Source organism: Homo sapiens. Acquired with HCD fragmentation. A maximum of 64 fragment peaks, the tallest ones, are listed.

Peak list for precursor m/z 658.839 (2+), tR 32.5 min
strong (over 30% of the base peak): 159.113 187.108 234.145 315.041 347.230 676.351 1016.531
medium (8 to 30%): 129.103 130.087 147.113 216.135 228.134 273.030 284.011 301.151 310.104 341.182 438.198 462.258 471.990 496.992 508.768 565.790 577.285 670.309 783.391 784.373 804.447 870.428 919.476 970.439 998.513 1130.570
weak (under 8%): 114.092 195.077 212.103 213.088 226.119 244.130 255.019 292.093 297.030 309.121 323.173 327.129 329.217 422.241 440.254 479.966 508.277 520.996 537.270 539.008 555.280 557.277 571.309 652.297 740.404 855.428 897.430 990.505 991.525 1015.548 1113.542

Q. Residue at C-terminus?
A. The residue is lysine (K).

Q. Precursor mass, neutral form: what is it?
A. Evaluating 2 × (m/z − 1.00728) gives 1315.663 Da.

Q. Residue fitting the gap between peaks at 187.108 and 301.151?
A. Gap of 114.043 observed, consistent with residue mass 114.043 for asparagine (N).

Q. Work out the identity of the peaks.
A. 147.113 is y1, 234.145 is y2, 347.230 is y3, 462.258 is y4, 577.285 is y5, 676.351 is y6, 804.447 is y7, 919.476 is y8, 1016.531 is y9, 508.768 is y9++, 1130.570 is y10, 565.790 is y10++, 187.108 is b2, 301.151 is b3, 855.428 is b8, 129.103 is y1-H2O, 130.087 is y1-NH3, 216.135 is y2-H2O, 329.217 is y3-H2O, 998.513 is y9-H2O, 1113.542 is y10-NH3, 557.277 is y10-NH3++, 159.113 is a2, 212.103 is internal NP, 213.088 is internal PN[Deamidated], 244.130 is internal N[Deamidated]K, 327.129 is internal NPN[Deamidated], 341.182 is internal PN[Deamidated]K, 440.254 is internal PN[Deamidated]KV, 555.280 is internal PN[Deamidated]KVD, 670.309 is internal PN[Deamidated]KVDD

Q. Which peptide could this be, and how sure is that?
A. SVNPN[Deamidated]KVDDLSK
Confidence: 99%